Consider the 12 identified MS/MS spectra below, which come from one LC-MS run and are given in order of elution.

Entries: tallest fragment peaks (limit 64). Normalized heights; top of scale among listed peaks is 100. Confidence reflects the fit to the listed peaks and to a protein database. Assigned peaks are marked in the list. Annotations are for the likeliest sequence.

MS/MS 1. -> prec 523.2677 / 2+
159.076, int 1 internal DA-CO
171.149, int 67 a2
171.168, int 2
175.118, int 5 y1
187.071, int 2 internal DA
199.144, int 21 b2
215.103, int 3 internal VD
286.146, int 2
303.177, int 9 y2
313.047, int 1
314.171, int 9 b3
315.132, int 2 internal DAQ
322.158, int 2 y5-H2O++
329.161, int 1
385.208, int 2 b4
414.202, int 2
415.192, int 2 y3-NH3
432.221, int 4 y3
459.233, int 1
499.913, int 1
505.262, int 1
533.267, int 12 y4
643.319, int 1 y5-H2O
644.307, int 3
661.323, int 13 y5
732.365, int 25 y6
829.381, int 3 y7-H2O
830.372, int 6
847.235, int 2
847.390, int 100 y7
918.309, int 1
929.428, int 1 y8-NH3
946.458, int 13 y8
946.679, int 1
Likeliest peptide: VVDAQTEQR (0.99)
Mods: none
Molecular formula: C42H72N14O17
Share of listed intensity explained: 93%
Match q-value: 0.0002
Protein match: Glycine zipper domain-containing protein (RvY_10343-1, A0A1D1VCG1)
Species: Ramazzottius varieornatus

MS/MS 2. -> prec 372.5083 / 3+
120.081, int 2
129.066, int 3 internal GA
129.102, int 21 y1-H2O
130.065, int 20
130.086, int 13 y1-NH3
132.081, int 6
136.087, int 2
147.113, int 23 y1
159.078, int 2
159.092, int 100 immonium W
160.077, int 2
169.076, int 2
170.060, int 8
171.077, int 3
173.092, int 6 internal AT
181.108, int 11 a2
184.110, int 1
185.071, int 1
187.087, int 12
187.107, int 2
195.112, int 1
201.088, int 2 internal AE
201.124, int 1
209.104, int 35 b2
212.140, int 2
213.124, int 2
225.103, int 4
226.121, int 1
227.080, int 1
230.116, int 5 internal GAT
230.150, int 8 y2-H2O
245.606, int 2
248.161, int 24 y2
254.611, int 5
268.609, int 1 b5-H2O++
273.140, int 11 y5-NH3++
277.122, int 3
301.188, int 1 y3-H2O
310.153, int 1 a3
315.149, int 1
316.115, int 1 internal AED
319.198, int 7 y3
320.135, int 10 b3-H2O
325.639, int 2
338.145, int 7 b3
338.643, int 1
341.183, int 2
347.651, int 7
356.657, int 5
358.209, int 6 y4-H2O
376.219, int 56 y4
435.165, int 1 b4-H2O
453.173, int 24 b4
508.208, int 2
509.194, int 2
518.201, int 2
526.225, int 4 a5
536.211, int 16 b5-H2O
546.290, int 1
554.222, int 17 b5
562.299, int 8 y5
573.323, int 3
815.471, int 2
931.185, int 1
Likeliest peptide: HAEDTWGATK (0.99)
Mods: none
Molecular formula: C48H70N14O17
Share of listed intensity explained: 79%
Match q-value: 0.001

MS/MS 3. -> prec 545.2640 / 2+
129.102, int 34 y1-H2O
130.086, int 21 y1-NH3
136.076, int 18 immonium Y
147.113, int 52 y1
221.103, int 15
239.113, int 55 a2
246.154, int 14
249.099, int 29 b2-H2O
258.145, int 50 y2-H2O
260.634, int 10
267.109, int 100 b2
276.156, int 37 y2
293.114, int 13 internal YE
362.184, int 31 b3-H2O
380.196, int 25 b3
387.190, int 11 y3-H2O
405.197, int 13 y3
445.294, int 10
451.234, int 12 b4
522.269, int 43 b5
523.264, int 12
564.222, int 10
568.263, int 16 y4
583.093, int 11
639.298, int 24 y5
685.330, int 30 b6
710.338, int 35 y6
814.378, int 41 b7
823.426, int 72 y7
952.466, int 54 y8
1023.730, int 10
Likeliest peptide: HEIAAYEEK (0.99)
Mods: none
Molecular formula: C48H72N12O17
Share of listed intensity explained: 90%
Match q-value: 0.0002
Protein match: Ubiquitin carboxyl-terminal hydrolase (RvY_08978-1, A0A1D1VCC8)
Species: Ramazzottius varieornatus

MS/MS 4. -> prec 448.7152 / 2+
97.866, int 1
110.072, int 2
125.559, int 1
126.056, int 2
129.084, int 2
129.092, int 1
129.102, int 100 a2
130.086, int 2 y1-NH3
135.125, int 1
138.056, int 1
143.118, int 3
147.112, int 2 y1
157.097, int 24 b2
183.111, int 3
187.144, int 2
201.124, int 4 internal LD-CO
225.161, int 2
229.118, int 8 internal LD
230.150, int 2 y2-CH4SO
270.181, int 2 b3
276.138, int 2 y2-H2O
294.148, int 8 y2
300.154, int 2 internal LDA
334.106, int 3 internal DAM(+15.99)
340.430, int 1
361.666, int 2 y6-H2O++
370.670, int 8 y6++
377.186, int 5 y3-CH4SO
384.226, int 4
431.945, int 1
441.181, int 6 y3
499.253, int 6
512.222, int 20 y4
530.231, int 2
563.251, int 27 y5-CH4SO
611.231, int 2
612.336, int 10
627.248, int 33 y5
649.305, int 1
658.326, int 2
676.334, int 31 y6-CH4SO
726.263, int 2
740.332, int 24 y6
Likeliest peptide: GVLDAM(+15.99)M(+15.99)K (0.99)
Mods: oxidation on M6 and oxidation on M7
Molecular formula: C36H65N9O13S2
Share of listed intensity explained: 86%
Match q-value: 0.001
Protein match: Carboxylic ester hydrolase (RvY_03940-1, A0A1D1UT99)
Species: Ramazzottius varieornatus

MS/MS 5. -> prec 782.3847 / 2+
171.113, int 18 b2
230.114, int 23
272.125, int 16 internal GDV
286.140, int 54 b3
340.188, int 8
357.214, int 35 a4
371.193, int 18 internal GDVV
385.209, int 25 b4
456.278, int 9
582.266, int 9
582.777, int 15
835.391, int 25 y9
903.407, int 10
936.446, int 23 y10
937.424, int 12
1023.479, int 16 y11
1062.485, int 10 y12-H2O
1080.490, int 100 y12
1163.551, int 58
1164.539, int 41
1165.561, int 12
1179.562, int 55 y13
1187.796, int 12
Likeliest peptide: IGDVVGSTGGSQQSSGK (0.90)
Mods: none
Molecular formula: C62H106N20O27
Share of listed intensity explained: 65%
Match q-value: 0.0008
Protein match: Phospholipase A-2-activating protein (RvY_17083-1, A0A1D1W6Z9)
Species: Ramazzottius varieornatus

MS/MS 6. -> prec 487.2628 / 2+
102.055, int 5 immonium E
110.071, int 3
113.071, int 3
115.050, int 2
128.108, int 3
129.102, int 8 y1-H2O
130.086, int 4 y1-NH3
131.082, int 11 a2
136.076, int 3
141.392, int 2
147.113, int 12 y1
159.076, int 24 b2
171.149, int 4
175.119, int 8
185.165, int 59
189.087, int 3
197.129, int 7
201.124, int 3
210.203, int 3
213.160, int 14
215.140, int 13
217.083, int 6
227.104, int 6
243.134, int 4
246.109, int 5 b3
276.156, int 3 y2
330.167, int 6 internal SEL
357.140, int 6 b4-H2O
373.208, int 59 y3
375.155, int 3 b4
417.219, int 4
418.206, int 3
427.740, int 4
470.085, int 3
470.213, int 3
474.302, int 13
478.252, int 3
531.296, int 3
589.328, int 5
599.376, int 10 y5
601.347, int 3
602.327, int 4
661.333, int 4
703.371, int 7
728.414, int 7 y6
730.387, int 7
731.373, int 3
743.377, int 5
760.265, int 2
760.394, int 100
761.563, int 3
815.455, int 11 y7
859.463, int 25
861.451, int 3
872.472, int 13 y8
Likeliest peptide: TGSELLPEK (0.99)
Mods: none
Molecular formula: C42H72N10O16
Share of listed intensity explained: 34%
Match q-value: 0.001
Protein match: Proteasome inhibitor PI31 subunit (RvY_14571-1, A0A1D1VVK0)
Species: Ramazzottius varieornatus

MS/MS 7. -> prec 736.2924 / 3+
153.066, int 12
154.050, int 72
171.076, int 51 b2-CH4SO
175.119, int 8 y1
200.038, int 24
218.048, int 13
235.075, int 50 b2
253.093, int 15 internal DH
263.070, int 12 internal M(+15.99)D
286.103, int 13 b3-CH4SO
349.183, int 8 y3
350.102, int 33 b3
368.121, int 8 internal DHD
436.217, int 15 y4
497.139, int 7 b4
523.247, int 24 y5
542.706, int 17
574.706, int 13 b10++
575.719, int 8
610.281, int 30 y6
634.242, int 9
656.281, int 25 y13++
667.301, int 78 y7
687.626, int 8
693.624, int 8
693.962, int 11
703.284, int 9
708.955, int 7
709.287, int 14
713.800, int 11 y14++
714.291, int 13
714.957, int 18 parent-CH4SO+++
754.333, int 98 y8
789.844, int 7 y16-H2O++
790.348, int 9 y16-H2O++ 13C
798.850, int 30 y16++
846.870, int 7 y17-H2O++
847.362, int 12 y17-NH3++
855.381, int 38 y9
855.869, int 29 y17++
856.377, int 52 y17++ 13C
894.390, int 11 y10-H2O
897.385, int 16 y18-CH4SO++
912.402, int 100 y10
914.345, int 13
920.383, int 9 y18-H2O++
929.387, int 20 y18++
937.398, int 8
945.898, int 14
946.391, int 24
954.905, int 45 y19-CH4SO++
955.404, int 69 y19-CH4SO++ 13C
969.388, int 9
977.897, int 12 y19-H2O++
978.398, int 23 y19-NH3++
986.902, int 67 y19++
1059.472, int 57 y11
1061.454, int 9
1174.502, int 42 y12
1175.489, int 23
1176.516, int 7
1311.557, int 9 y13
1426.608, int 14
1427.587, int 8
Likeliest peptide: SM(+15.99)DM(+15.99)NGLDHDFGTSGSSSSSR (0.99)
Mods: oxidation on M2 and oxidation on M4
Molecular formula: C84H131N27O39S2
Share of listed intensity explained: 77%
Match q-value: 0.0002
Protein match: Uncharacterized protein (RvY_16731, A0A1D1W5U3)
Species: Ramazzottius varieornatus

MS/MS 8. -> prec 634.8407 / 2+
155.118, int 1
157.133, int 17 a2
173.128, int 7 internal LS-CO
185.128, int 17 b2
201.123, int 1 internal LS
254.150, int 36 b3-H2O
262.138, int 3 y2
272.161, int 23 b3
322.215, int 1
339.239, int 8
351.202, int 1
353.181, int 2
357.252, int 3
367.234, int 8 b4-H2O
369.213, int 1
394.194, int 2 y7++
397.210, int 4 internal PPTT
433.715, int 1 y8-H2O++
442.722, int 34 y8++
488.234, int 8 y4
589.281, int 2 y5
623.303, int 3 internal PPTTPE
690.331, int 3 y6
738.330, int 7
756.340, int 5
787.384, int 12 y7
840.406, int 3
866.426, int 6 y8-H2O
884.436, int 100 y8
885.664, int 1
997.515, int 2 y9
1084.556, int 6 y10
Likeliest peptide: ALSIPPTTPEDK (0.99)
Mods: none
Molecular formula: C56H93N13O20
Share of listed intensity explained: 90%
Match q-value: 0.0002
Protein match: Vitellogenin (RvY_01073-1, A0A1D1UL42)
Species: Ramazzottius varieornatus

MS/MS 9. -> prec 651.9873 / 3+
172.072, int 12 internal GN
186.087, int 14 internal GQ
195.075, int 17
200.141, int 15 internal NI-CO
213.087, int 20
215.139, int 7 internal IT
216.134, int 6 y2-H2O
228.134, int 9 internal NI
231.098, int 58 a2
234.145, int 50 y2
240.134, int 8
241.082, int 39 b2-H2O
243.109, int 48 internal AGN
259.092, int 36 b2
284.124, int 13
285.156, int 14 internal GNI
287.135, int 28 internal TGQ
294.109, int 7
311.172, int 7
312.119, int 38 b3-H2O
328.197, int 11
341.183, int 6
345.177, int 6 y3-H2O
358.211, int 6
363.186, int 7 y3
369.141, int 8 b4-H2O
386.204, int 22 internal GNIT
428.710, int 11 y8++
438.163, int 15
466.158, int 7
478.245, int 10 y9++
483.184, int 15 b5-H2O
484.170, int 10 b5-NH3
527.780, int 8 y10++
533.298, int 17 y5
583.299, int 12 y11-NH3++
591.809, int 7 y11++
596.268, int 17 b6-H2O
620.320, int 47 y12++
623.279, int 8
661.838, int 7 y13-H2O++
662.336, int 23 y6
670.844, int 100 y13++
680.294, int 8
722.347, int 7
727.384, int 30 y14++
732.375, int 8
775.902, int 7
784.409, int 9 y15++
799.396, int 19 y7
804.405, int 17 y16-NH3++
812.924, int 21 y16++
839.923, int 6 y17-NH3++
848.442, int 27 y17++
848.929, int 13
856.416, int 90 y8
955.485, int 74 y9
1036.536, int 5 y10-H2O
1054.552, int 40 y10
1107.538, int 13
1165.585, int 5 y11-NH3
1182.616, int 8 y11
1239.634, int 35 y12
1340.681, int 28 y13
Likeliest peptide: EEAGNITGQVVGHEGLESK (0.99)
Mods: none
Molecular formula: C81H132N24O32
Share of listed intensity explained: 86%
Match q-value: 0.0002
Protein match: Uncharacterized protein (RvY_11101-1, A0A1D1VNW9)
Species: Ramazzottius varieornatus

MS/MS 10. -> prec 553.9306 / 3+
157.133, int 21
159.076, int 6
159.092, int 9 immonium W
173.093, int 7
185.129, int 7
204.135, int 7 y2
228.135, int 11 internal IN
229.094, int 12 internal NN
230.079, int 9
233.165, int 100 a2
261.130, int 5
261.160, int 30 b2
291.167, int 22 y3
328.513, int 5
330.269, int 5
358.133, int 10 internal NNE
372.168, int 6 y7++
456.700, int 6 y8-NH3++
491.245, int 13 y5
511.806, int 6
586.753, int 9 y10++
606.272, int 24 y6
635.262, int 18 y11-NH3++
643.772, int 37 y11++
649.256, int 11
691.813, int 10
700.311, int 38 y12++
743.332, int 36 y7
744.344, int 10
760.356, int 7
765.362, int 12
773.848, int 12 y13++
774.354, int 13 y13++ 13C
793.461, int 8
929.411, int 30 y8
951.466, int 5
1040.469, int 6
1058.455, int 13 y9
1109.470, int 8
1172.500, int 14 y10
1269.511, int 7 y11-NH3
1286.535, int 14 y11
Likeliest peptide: IFINNEWHDAESGK (0.99)
Mods: none
Molecular formula: C74H106N20O24
Share of listed intensity explained: 77%
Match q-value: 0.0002
Protein match: Aldehyde dehydrogenase domain-containing protein (RvY_18382-1, A0A1D1W8T6)
Species: Ramazzottius varieornatus

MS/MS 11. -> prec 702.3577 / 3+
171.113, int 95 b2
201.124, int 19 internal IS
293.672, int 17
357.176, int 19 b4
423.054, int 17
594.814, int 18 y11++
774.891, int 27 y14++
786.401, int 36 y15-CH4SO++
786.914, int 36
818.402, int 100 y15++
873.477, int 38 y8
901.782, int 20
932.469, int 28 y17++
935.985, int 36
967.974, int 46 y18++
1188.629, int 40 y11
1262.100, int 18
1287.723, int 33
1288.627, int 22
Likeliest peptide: AVADISNM(+15.99)VDSLAELRAEGK (0.90)
Mods: oxidation on M8
Molecular formula: C87H149N25O33S
Share of listed intensity explained: 70%
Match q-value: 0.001
Protein match: Vinculin (RvY_00232, A0A1D1UCH8)
Species: Ramazzottius varieornatus

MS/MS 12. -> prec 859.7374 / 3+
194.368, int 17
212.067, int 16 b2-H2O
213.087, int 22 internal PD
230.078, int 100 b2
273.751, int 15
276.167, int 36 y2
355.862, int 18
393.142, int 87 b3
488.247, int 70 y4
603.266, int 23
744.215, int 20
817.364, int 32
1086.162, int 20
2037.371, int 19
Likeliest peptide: DNYVPDISVLDSQNSIDVDPDTR (0.90)
Mods: none
Molecular formula: C108H169N29O44
Share of listed intensity explained: 67%
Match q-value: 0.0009
Protein match: Small ribosomal subunit protein eS17 (RvY_01278-1, A0A1D1UFQ8)
Species: Ramazzottius varieornatus

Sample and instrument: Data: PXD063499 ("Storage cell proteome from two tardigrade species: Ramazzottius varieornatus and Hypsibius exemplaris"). Organisms in this study: Ramazzottius varieornatus and Hypsibius exemplaris. Conditions of this sample: material: storage cells; treatment: starved 48 h. Protease used: trypsin. Fragmentation was carried out by HCD, with Orbitrap Exploris 480 as the instrument.